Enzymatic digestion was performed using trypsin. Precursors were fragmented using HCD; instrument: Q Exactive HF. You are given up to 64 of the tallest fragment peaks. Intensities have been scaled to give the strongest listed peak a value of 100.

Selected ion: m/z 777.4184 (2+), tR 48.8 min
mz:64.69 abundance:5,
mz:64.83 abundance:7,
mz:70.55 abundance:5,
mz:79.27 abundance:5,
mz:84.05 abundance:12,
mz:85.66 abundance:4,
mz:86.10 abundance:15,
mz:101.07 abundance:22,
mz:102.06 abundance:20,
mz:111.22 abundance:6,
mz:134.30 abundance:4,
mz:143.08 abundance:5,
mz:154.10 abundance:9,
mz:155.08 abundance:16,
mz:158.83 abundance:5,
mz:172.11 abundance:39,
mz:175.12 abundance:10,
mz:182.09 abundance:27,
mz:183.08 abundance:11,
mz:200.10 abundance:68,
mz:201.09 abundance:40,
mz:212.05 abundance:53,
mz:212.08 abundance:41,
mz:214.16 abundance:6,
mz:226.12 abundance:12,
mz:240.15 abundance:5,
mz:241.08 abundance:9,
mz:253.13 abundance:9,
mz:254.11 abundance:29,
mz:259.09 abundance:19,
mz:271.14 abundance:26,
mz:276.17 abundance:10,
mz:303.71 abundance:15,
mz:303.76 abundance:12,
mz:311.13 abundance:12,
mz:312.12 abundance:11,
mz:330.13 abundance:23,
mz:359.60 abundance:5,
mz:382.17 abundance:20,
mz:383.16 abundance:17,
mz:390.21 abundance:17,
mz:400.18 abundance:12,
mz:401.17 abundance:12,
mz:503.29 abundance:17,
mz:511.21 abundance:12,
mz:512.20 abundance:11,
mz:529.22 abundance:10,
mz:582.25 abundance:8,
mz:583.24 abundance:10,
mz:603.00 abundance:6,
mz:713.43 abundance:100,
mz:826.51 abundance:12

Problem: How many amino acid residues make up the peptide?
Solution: Its length is 14 residues.

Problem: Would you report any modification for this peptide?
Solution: No, nothing to report.

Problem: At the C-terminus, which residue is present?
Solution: R (arginine).

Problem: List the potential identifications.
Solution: QAAEEAQIPILNTR - 99%

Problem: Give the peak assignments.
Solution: 713.43 = y6, 200.10 = b2, 201.09 = int(AE), 172.11 = a2, 254.11 = b3-NH3, 182.09 = b2-H2O, 271.14 = b3, 330.13 = int(AEE), 101.07 = a1, 102.06 = imm E, 382.17 = b4-H2O, 259.09 = int(EE), 503.29 = y4, 390.21 = y3, 383.16 = b4-NH3, 86.10 = imm L/I, 401.17 = int(AAEE), 84.05 = imm E-H2O, 400.18 = b4, 826.51 = y7, 511.21 = b5-H2O, 512.20 = b5-NH3, 183.08 = b2-NH3, 312.12 = int(AEE-H2O), 175.12 = y1, 529.22 = b5, 276.17 = y2, 583.24 = b6-NH3, 241.08 = int(EE-H2O), 253.13 = b3-H2O, 582.25 = b6-H2O, 143.08 = int(AA)

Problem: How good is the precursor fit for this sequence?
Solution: The calculated m/z equals 777.4177; accordingly, the error equals +0.9 ppm.

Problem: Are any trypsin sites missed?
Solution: The peptide contains none.